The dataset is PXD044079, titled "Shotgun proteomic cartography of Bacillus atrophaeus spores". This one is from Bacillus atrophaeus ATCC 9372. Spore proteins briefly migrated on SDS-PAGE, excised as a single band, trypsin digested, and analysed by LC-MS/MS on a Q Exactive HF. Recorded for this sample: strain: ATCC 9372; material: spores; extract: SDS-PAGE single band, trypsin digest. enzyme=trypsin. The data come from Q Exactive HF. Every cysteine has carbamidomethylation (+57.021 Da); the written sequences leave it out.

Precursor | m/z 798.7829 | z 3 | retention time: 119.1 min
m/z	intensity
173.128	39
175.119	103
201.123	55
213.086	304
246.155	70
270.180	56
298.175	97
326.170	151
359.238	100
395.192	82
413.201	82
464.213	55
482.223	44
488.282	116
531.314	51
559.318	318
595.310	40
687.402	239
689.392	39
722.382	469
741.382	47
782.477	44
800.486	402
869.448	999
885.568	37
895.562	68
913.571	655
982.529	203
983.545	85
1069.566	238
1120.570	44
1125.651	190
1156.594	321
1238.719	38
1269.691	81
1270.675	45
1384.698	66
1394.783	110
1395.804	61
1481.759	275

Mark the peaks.
175.119 y1; 246.155 y2; 359.238 y3; 488.282 y4; 559.318 y5; 722.382 y6; 869.448 y7; 982.529 y8; 1069.566 y9; 1156.594 y10; 1269.691 y11; 1384.698 y12; 1481.759 y13; 741.382 y13++; 531.314 b5; 687.402 b7; 800.486 b8; 913.571 b9; 1125.651 b11; 1238.719 b12; 782.477 b8-H2O; 895.562 b9-H2O; 1394.783 b14-H2O; 885.568 a9; 173.128 internal TV-CO; 201.123 internal TV; 213.086 internal PD; 270.180 internal GVI; 326.170 internal IPD; 413.201 internal PDIS

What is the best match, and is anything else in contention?
KTTTVGVIIPDISSIFYAELAR
Posterior probability: 0.99

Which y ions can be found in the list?
y1, y2, y3, y4, y5, y6, y7, y8, y9, y10, y11, y12 and y13.

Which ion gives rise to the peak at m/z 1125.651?
For m/z 1125.651, the assignment is b11: the first 11 residues (KTTTVGVIIPD), charge 1+.

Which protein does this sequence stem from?
Catabolite control protein A (BATR1942_12680, A0ABM5M003), residues 60 to 81.

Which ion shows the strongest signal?
m/z 869.448 = y7; the last 7 residues (FYAELAR), charge 1+.